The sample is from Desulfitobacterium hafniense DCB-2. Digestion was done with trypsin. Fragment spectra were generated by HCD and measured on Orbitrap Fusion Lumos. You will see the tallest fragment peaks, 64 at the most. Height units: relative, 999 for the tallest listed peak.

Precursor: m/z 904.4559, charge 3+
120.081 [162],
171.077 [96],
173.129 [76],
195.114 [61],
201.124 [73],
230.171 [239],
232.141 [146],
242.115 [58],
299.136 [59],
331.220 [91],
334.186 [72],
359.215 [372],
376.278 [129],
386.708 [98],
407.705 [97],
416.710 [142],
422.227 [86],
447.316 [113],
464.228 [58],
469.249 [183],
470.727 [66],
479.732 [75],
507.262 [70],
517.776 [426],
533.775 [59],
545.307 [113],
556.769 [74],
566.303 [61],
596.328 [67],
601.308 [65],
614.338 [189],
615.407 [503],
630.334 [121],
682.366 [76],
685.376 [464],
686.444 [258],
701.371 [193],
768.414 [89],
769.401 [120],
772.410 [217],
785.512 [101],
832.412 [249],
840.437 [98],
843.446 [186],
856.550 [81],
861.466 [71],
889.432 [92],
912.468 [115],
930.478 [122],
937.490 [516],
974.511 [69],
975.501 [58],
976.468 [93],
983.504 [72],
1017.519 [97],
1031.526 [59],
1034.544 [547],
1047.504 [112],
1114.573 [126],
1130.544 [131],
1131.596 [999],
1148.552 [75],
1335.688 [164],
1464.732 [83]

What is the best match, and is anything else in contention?
[TMT6plex]-EPGTAM[Oxidation]GSATVEGFPPPASHAIEGR (confidence 0.99)

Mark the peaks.
y11: 1131.596
y10: 1034.544
y9: 937.490
b5: 685.376
y10^2: 517.776
b1: 359.215
b6: 832.412
tag ion: 230.171
b4: 614.338
y9^2: 469.249
y13: 1335.688
immonium F: 120.081
y2: 232.141
b10-H2O: 1130.544
y11-NH3: 1114.573
y7: 769.401
b8-CH4SO: 912.468
y5: 545.307
b9: 1047.504
y8: 840.437
y10-NH3: 1017.519
b8: 976.468
b7: 889.432
a1: 331.220
b6-CH4SO: 768.414
y14: 1464.732
int. TV-CO: 173.129
y6: 682.366
b10: 1148.552
int. TV: 201.124
b9-CH4SO: 983.504
b4-H2O: 596.328
y11^2: 566.303
int. PP: 195.114
int. PASHA: 464.228

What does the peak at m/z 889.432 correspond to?
What appears at m/z 889.432 is b7, namely the first 7 residues (EPGTAMG), charge 1+.

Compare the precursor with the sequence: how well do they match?
theoretical_mz=904.4481; error=+8.7 ppm.

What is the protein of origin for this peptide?
Prokaryotic membrane lipoprotein lipid attachment site profile (Dhaf_1288, B8G226), residues 47 to 71.